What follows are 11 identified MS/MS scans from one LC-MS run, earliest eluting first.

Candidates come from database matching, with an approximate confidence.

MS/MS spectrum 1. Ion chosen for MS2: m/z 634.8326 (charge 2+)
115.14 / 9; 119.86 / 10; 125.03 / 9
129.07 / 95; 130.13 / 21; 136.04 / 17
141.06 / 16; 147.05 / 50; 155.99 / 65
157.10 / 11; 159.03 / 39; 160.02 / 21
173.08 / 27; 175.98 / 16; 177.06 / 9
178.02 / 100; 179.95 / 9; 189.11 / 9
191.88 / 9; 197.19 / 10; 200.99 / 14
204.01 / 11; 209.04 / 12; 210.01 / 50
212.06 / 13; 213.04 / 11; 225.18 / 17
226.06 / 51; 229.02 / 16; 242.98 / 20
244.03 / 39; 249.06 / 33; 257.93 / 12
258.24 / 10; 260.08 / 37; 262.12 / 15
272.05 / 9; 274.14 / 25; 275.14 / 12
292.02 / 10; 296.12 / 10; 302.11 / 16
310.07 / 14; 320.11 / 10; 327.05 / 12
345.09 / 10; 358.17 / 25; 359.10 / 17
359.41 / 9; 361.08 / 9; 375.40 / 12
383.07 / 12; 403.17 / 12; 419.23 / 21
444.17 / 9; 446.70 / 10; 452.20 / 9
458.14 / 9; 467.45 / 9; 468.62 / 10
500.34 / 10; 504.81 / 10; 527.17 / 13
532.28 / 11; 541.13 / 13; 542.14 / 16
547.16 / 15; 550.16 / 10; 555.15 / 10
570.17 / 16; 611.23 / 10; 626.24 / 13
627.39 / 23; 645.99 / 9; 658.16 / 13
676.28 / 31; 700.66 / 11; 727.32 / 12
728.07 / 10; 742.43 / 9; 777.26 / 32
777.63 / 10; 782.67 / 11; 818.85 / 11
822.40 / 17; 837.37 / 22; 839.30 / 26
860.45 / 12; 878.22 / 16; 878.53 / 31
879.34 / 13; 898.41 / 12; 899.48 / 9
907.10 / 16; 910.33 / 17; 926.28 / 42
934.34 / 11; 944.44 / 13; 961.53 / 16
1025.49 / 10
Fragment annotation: y1 at 147.05, y2 at 260.08, y7 at 777.26, y8 at 878.53, y9 at 1025.49, b2 at 244.03, b8 at 910.33, y1-H2O at 129.07, y8-H2O at 860.45, b2-H2O at 226.06, y8 13C at 879.34
Candidate: DKM[Oxidation]TMSTVVLK - high, 90% / DKMTM[Oxidation]STVVLK - very low, 5%
Measured neutral mass: 1267.651 Da
Stretches of unproven order: D1-K2, M5-V8

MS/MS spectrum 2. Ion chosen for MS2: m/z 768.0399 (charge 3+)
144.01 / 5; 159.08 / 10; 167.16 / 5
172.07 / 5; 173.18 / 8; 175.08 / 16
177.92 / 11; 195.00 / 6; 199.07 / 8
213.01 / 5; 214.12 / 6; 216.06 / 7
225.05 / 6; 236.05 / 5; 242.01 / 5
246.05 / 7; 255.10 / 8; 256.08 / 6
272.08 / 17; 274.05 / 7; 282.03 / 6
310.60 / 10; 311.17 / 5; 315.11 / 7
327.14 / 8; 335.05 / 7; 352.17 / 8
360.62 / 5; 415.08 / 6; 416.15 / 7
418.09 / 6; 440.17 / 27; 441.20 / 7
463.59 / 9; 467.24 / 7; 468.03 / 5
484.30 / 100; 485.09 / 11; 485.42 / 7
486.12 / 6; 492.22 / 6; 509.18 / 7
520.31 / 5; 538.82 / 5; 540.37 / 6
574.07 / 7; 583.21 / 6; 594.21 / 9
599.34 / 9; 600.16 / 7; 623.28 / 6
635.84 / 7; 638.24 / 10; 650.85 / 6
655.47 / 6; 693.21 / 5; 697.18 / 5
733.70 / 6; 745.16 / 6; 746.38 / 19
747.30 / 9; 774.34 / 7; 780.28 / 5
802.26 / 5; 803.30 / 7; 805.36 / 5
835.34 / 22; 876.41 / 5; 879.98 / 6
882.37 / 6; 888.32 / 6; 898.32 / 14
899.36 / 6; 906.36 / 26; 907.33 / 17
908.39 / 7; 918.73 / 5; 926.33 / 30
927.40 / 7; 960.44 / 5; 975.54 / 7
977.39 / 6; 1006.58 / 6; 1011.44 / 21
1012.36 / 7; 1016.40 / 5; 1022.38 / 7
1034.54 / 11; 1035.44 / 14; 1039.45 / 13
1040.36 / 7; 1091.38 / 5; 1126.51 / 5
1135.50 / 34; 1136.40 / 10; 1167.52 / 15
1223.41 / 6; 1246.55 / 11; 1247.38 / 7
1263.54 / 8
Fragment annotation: y1 at 175.08, y2 at 274.05, y4 at 484.30, y5 at 599.34, y6 at 746.38, y7 at 906.36, y8 at 1034.54, y9 at 1135.50, y10 at 1263.54, b2 at 272.08, b4 at 440.17, b6 at 638.24, b8 at 926.33, b8²⁺ at 463.59, b9 at 1039.45, b10 at 1167.52, y4-NH3 at 467.24, y10-NH3 at 1246.55, b2-NH3 at 255.10, b3-NH3 at 352.17, a8 at 898.32, b4 13C at 441.20, y6 13C at 747.30, y7 13C at 907.33, b8 13C at 927.40, b9 13C at 1040.36, y9 13C at 1136.40, y10-NH3 13C at 1247.38
Candidate: DRPAPTQC[Carbamidomethyl]LQTQC[Carbamidomethyl]FDPLVR - very high, 99%
Measured neutral mass: 2301.098 Da
Stretches of unproven order: D1-R2, P3-A4, P5-T6, Q7-C8, P16-L17

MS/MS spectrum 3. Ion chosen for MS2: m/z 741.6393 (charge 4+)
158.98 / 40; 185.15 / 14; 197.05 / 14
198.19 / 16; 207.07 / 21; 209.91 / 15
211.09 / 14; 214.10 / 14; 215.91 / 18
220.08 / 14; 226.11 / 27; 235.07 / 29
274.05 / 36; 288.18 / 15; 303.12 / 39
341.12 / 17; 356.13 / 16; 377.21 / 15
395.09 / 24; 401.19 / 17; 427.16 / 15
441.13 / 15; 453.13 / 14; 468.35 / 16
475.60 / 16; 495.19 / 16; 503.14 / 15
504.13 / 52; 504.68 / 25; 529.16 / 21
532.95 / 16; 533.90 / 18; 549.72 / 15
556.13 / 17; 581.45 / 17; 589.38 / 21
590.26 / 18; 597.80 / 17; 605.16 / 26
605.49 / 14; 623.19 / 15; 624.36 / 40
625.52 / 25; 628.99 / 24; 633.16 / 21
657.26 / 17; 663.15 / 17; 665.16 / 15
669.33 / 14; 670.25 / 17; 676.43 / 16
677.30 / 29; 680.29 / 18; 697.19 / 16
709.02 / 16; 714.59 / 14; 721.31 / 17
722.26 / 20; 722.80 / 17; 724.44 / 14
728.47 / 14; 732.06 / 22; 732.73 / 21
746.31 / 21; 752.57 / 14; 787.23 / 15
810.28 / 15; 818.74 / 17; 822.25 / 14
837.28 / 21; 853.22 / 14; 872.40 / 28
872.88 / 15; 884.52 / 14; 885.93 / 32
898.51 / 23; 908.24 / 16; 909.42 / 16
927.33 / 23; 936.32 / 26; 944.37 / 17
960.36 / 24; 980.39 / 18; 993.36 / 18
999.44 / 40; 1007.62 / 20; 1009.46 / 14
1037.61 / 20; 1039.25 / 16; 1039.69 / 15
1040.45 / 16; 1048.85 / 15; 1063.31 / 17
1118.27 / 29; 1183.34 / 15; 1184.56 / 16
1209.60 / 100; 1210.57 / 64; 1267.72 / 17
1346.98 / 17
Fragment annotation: y3 at 401.19, y4 at 529.16, y7 at 884.52, y8 at 999.44, y10 at 1209.60, y16²⁺ at 872.40, b5 at 453.13, b9 at 822.25, b10 at 936.32, b11²⁺ at 504.13, b23²⁺ at 1040.45, y10 13C at 1210.57
Candidate: GPGLQQPGSNAAAAAGTAPHPLDLLEKPER - very high, 99%
Measured neutral mass: 2962.528 Da
Stretches of unproven order: G1-Q5, Q6-S9, A15-H20, P21-L22, L24-E26, P28-R30

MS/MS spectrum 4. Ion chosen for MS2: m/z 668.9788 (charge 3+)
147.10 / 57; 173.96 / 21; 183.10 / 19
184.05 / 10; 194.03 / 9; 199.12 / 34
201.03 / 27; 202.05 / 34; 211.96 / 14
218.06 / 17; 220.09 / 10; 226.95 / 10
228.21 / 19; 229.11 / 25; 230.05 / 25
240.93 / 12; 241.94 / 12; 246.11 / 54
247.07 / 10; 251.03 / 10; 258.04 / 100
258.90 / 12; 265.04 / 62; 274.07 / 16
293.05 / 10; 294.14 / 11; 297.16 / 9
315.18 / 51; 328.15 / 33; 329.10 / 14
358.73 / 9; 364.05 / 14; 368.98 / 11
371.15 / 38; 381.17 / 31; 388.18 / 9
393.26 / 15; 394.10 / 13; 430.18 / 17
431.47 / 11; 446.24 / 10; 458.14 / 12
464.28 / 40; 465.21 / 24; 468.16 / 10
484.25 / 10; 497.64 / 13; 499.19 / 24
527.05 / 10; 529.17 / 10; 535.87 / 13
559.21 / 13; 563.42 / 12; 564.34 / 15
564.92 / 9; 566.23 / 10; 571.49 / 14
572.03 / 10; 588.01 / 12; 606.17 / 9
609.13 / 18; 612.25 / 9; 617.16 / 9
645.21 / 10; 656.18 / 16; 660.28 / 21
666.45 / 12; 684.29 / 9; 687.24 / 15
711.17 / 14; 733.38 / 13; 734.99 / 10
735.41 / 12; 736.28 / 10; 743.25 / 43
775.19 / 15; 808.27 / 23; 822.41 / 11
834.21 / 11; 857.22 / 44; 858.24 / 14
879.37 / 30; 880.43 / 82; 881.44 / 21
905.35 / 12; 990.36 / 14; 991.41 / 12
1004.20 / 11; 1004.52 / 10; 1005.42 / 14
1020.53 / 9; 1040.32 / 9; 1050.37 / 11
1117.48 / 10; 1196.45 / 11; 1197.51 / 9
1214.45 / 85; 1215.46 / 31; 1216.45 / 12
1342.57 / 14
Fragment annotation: y1 at 147.10, y2 at 294.14, y3 at 381.17, y5 at 656.18, y6 at 743.25, y7 at 857.22, y9 at 1117.48, y9²⁺ at 559.21, y10 at 1214.45, y11 at 1342.57, y13²⁺ at 808.27, b2 at 293.05, b5-H2O at 645.21, b11-H2O²⁺ at 666.45, a2 at 265.04, y7 13C at 858.24, y10 13C at 1215.46
Candidate: YEPC[Carbamidomethyl]IKPLFNSC[Carbamidomethyl]DSFK - very high, 99%
Measured neutral mass: 2003.915 Da
Stretches of unproven order: Y1-E2, C4-I5, L8-F9, C12-D13

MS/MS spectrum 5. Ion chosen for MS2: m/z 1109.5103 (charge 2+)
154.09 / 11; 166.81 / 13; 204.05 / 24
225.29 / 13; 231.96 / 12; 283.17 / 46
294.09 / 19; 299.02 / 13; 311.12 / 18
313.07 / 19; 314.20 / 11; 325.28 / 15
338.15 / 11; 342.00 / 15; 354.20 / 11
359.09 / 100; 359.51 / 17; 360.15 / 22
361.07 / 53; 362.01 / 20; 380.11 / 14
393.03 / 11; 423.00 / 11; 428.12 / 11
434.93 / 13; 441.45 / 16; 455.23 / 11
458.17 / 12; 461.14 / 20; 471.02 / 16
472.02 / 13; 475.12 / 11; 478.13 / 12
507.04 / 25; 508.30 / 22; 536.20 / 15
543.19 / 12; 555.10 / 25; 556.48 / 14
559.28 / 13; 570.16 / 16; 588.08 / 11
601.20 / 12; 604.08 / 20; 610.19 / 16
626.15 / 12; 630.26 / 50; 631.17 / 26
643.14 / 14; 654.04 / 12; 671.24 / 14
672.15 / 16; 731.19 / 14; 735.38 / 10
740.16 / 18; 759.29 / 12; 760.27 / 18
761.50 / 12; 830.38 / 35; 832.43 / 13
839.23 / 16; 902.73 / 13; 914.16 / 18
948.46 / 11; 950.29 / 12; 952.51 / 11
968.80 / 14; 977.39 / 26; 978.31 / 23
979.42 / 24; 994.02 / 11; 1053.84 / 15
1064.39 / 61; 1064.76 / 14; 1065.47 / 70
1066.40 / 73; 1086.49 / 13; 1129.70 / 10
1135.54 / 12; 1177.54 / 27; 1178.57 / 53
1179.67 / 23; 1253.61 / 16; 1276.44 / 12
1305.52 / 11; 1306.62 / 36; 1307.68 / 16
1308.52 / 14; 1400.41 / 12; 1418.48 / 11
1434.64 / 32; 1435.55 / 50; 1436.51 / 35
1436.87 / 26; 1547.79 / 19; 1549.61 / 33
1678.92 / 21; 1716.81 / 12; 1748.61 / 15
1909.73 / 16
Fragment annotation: y3 at 359.09, y5 at 559.28, y6 at 630.26, y7 at 759.29, y8 at 830.38, y9 at 977.39, y10 at 1064.39, y11 at 1177.54, y12 at 1305.52, y13 at 1434.64, y14 at 1547.79, b2 at 311.12, b3 at 471.02, b5 at 671.24, a2 at 283.17, a5 at 643.14, y6 13C at 631.17
Candidate: FYC[Carbamidomethyl]AELEQLSFAEAAEPSR - very high, 99%
Measured neutral mass: 2217.006 Da
Stretches of unproven order: F1-Y2, A4-E5, A15-E16, P17-R19

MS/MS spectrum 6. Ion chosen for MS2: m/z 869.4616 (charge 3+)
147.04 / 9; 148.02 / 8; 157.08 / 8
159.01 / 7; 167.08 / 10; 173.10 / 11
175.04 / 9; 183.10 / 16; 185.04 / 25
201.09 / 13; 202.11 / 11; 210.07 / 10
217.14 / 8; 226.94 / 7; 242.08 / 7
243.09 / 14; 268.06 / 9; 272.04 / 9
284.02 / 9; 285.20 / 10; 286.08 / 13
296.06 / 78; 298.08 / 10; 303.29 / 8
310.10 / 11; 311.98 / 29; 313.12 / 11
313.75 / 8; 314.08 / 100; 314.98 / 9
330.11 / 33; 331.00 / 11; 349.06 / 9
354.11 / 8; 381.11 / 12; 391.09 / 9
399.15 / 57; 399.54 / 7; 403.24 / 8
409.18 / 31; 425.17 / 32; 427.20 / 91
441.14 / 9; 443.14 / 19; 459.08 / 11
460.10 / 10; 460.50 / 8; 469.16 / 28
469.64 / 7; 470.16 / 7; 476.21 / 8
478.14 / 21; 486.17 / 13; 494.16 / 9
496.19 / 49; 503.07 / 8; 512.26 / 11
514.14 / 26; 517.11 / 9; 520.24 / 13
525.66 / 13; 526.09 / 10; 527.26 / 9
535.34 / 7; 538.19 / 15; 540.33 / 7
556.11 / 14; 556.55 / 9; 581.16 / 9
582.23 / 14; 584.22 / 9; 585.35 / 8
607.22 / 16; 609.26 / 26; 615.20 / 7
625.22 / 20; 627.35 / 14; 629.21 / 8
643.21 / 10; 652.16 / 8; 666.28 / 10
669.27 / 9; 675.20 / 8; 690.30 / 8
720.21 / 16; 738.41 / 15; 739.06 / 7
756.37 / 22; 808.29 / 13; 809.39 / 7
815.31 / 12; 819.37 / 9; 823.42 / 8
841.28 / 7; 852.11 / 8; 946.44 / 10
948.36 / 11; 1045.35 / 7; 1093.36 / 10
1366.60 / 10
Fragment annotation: y1 at 147.04, y2 at 303.29, y5²⁺ at 314.08, y14²⁺ at 808.29, b4 at 427.20, b14²⁺ at 720.21, y2-H2O at 285.20, y4-NH3 at 512.26, y5-NH3 at 609.26, b4-H2O at 409.18, b8²⁺ or a4 at 399.15, b10²⁺ or y13³⁺ at 496.19
Candidate: VIVDGQNAHGEGYVNVTVKPEPRK - high, 90%
Measured neutral mass: 2605.363 Da
Stretches of unproven order: V1-D4, G5-G10, E11-V14, N15-K19, P20-P22

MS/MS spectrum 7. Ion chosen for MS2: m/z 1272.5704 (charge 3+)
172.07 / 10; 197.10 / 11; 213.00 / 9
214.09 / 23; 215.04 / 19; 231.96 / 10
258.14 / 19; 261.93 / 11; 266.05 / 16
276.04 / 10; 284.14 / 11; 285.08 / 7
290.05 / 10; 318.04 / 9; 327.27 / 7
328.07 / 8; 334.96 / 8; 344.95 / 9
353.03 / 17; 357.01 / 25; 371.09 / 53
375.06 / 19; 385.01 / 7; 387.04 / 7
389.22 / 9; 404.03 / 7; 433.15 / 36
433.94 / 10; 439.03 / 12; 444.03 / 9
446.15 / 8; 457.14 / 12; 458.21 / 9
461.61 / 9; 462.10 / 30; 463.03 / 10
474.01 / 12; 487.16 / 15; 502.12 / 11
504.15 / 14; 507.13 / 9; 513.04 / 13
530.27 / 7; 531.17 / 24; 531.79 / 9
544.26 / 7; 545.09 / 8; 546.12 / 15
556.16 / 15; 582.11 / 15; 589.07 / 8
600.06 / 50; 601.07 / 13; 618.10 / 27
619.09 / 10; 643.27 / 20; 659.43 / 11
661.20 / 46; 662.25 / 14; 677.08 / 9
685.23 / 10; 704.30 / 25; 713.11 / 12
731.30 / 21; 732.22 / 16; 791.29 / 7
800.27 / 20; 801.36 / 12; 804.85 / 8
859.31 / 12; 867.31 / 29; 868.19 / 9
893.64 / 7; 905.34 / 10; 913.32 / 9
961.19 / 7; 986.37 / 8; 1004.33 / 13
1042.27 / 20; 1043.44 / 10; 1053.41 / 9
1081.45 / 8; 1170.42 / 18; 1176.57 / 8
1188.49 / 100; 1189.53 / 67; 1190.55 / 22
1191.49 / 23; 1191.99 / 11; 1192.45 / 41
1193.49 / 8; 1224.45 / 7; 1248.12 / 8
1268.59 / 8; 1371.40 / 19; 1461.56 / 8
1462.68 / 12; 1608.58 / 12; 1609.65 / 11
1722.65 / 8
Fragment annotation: y2 at 276.04, y3 at 389.22, y4 at 504.15, y6 at 704.30, y7 at 867.31, y8 at 1004.33, y10 at 1188.49, y12 at 1461.56, y13 at 1608.58, y13²⁺ at 804.85, y20²⁺ at 1191.49, b3 at 375.06, b4 at 462.10, y3-H2O at 371.09, y4-NH3 at 487.16, y8-H2O at 986.37, b2-H2O at 197.10, b3-H2O at 357.01, b4-H2O at 444.03, b5-H2O at 531.17, b6-H2O at 618.10, y12²⁺ or b7-H2O at 731.30, b4 13C at 463.03, b6-H2O 13C at 619.09, y7 13C at 868.19, y10 13C at 1189.53, y13 13C at 1609.65
Candidate: [Acetyl]-ATC[Carbamidomethyl]SSSIVINDDEPGYDLDLFC[Carbamidomethyl]IPSHYAEDLEK - very high, 99%
Measured neutral mass: 3814.689 Da
Stretches of unproven order: A1-C3, S5-E13, P14-L20, C22-I23, P24-S25, A28-E29, E32-K33

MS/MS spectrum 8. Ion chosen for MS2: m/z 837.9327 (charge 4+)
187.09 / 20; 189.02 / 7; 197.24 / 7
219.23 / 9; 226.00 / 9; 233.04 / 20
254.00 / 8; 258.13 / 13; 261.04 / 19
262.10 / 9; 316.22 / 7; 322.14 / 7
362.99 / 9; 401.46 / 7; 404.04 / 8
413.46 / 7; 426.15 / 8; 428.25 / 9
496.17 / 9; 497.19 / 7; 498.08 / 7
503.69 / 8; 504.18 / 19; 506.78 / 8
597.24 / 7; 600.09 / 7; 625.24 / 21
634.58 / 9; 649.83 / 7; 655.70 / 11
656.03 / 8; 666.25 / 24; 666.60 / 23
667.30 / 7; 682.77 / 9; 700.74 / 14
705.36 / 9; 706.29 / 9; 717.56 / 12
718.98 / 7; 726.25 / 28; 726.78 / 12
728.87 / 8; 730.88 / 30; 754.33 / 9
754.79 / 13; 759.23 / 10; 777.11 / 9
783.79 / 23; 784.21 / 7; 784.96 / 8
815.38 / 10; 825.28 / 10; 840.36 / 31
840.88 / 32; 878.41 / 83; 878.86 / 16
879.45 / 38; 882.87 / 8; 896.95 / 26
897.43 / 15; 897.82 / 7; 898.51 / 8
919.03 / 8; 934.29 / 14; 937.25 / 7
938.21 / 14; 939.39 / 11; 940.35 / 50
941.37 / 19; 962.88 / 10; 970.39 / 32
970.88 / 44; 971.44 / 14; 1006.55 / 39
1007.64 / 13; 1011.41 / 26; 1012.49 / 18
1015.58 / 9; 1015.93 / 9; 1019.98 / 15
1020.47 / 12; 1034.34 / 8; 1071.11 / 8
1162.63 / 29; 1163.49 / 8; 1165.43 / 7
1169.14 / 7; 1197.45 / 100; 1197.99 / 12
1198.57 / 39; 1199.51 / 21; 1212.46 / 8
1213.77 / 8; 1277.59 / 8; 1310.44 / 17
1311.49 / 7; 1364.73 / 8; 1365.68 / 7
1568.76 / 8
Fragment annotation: y4 at 496.17, y6 at 666.25, y8 at 878.41, y9 at 1006.55, y9²⁺ at 503.69, y11 at 1162.63, y12 at 1277.59, y13 at 1364.73, y13²⁺ at 682.77, y15²⁺ at 783.79, y16²⁺ at 840.88, y17²⁺ at 896.95, y18²⁺ at 970.88, y19²⁺ at 1019.98, b2 at 261.04, b6 at 625.24, b7 at 754.33, b8 at 825.28, b9 at 940.35, b10 at 1011.41, b12 at 1197.45, b13 at 1310.44, b17-H2O²⁺ at 882.87, a2 at 233.04, a6 at 597.24, y14²⁺ or a7 at 726.25, b9 13C at 941.37, y9 13C at 1007.64, b10 13C at 1012.49, y11 13C at 1163.49, b13 13C at 1311.49, y13 13C at 1365.68
Candidate: YPPPAVEADAADIVFLIDSSDGVKPDGIAHIR - very high, 99%
Measured neutral mass: 3347.702 Da
Stretches of unproven order: Y1-P2, P3-V6, A11-D12, D18-S19, G22-V23, P25-D26, G27-I28, A29-R32

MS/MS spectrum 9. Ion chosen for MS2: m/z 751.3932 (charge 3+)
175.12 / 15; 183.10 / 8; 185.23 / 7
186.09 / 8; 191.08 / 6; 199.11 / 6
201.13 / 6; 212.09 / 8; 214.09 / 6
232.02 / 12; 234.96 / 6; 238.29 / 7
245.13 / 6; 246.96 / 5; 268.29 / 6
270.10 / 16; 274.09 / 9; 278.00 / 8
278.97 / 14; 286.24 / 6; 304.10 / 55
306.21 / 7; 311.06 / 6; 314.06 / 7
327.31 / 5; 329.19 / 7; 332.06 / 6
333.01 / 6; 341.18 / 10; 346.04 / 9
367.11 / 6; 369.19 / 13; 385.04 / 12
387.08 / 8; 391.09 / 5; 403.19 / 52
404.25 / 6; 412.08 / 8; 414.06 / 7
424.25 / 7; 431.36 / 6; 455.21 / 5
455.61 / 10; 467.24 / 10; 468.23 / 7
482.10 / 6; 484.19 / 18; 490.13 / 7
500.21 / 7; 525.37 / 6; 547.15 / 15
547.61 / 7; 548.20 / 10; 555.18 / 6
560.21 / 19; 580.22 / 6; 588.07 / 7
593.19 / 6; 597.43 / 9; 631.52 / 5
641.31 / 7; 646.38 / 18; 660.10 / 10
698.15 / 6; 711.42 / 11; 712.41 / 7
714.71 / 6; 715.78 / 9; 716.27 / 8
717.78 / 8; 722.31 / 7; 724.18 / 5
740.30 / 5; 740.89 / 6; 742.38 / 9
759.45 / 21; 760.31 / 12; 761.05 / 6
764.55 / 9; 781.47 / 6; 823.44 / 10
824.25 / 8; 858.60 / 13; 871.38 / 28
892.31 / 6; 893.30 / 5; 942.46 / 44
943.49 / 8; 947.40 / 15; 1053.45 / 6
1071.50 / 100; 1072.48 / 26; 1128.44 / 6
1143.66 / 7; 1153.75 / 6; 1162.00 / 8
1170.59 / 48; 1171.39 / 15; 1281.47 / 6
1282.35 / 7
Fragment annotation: y2 at 278.00, y3 at 391.09, y5 at 547.15, y5²⁺ at 274.09, y6 at 646.38, y7 at 759.45, y8 at 858.60, y11 at 1143.66, y14²⁺ at 715.78, b8 at 823.44, b13 at 1281.47, b13²⁺ at 641.31, a4 at 467.24, y7 13C at 760.31
Candidate: YPSFADAASQADGLVIVGVLMK - high, 90%
Measured neutral mass: 2251.158 Da
Stretches of unproven order: Y1-A8, S9-A11, D12-G13, G18-V19, M21-K22

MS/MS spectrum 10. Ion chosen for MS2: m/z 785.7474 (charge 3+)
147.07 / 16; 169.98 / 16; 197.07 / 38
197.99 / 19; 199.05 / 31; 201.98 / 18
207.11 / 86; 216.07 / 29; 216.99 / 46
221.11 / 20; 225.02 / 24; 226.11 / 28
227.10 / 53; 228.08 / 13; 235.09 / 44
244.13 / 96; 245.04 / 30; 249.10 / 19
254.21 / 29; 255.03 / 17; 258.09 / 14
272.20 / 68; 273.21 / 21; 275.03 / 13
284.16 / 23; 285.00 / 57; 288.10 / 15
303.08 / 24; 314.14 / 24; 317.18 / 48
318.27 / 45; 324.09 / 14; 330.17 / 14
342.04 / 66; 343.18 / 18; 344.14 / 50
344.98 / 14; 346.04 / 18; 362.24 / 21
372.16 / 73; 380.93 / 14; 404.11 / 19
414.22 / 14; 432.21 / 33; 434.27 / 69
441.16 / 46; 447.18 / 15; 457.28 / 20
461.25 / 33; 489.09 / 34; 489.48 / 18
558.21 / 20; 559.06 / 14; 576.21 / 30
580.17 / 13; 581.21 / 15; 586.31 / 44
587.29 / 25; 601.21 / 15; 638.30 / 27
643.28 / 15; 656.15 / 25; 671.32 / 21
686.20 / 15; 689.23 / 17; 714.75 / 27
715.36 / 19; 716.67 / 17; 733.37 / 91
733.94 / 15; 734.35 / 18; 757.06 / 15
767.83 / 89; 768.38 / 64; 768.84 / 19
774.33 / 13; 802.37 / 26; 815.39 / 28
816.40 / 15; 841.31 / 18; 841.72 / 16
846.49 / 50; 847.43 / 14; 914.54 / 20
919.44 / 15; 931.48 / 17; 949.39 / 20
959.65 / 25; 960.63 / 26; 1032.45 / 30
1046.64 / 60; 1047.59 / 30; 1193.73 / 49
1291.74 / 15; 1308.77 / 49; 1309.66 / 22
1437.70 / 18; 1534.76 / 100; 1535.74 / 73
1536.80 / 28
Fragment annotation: y1 at 147.07, y2 at 244.13, y5 at 586.31, y6 at 733.37, y7 at 846.49, y8 at 959.65, y9 at 1046.64, y10 at 1193.73, y11 at 1308.77, y12 at 1437.70, y13 at 1534.76, y13²⁺ at 767.83, y14²⁺ at 841.31, b2 at 225.02, y2-H2O at 226.11, y6-H2O at 715.36, b2-H2O at 207.11, b4-H2O at 441.16, a2 at 197.07, a3 at 344.14, b3 or y3 at 372.16, y7 13C at 847.43, y9 13C at 1047.59, y11 13C at 1309.66, y13 13C at 1535.74
Candidate: [Gln->pyro-Glu]-QLFSGGTFPEDFSILFTIKPK - very high, 99%
Measured neutral mass: 2354.220 Da
Stretches of unproven order: Q1-L2, F3-T7, T17-K19

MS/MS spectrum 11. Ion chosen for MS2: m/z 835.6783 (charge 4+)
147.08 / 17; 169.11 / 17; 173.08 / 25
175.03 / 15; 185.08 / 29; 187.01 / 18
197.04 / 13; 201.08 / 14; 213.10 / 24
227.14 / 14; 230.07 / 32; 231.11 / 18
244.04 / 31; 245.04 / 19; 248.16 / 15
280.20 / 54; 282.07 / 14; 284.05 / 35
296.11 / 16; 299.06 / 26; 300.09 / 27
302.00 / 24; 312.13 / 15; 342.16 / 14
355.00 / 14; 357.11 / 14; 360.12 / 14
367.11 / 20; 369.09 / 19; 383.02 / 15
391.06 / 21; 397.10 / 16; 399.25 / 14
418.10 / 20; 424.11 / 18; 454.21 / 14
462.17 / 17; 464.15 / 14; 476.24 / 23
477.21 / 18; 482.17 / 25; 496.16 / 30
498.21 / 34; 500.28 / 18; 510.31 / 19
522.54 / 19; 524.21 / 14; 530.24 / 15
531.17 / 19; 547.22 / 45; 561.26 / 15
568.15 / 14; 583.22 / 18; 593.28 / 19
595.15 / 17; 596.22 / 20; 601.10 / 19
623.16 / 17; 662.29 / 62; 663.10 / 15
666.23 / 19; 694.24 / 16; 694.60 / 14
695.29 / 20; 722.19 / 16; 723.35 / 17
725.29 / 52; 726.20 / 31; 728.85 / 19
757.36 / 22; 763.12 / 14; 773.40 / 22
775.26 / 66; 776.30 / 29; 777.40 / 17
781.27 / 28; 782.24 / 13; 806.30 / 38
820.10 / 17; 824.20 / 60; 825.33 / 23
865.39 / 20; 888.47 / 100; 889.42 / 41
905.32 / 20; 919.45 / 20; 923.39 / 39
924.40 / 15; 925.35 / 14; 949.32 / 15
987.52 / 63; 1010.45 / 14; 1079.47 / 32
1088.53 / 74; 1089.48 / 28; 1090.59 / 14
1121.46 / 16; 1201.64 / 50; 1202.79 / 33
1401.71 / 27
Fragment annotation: y1 at 147.08, y2 at 248.16, y4 at 476.24, y5 at 547.22, y6 at 662.29, y7 at 775.26, y8 at 888.47, y9 at 987.52, y10 at 1088.53, y11 at 1201.64, b3 at 230.07, b7 at 596.22, b8 at 725.29, b9 at 824.20, b10 at 923.39, b11 at 1010.45, y5-NH3 at 530.24, y7-H2O at 757.36, b5-H2O at 424.11, b9-H2O at 806.30, b12-H2O at 1079.47, y13 or y27²⁺ at 1401.71, y6 13C at 663.10, b8 13C at 726.20, y7 13C at 776.30, b9 13C at 825.33, y8 13C at 889.42, b10 13C at 924.40, y10 13C at 1089.48, y11 13C at 1202.79
Candidate: AASPDPGEVVSSVC[Carbamidomethyl]AADEPVTVLTVILDADLTK - very high, 99%
Measured neutral mass: 3338.684 Da
Stretches of unproven order: A1-S3, P4-G7, S12-V22, D30-L31

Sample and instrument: The peptides come from proteins digested with trypsin. The spectra were recorded with HCD fragmentation. Fragment m/z values are accurate only to about 0.5.